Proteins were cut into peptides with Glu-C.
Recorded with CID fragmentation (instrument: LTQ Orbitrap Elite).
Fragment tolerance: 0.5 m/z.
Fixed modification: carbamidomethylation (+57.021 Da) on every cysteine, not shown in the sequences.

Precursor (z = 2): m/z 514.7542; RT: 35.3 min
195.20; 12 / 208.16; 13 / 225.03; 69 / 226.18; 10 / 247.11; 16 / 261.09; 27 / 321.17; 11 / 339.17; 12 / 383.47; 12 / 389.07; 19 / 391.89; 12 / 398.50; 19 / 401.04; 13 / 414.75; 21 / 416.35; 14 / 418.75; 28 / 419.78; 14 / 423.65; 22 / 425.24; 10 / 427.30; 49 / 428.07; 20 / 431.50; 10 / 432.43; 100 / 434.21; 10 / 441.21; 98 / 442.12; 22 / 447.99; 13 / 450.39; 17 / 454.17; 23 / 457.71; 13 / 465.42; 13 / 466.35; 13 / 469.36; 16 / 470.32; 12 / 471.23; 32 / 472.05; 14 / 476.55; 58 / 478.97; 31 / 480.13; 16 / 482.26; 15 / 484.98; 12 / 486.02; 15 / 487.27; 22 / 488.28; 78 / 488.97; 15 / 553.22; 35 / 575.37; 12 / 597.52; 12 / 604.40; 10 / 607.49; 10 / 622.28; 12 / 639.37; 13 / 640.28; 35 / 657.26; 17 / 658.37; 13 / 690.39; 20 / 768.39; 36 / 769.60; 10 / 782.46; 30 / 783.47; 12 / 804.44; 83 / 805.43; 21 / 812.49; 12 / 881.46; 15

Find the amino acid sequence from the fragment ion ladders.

With a charge of 2+, the precursor at m/z 514.7542 amounts to 1027.494 Da as a neutral molecule.

Reading from the C-terminal end, the y series starts at water plus a proton (19.018):
y2 261.09: +242.07 = a gap that could be E + L/I, or K/Q + N
y? 575.37: +314.28 = a gap that could be K/Q + W
y? 690.39: +115.02 = D
y? 804.44: +114.05 = N
MH+ minus the last y ion: 224.06 = a gap that could be H + S

b ions: N-terminus first, starting mass one proton (1.007):
b2 225.03: +224.02 = a gap that could be H + S
b3 339.17: +114.14 = N
b4 454.17: +115.00 = D
b5 553.22: +99.05 = V
b6 640.28: +87.06 = S
b7 768.39: +128.11 = K/Q
b8 881.46: +113.07 = L/I
Step from the final b ion to the whole peptide (MH+ - H2O): 129.03 = E

Putting the steps together: <gap 224.02>NDVS(K/Q)LE. This is not a full sequence. L is written for L/I.

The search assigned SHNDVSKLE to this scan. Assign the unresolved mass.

224.02 = SH (calculated 224.091)
The peptide's calculated mass is 1027.493 Da.

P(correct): 99%
Ion assignments: b8 2+ = 441.21, y7 = 804.44, b2 = 225.03, b7 = 768.39, b5 = 553.22, b6 = 640.28, y8 2+ = 471.23, y2 = 261.09, b4 = 454.17, y7 isotope = 805.43, y6 = 690.39, b8 = 881.46, b3 = 339.17, b6-H2O = 622.28, y5 = 575.37, b3-H2O = 321.17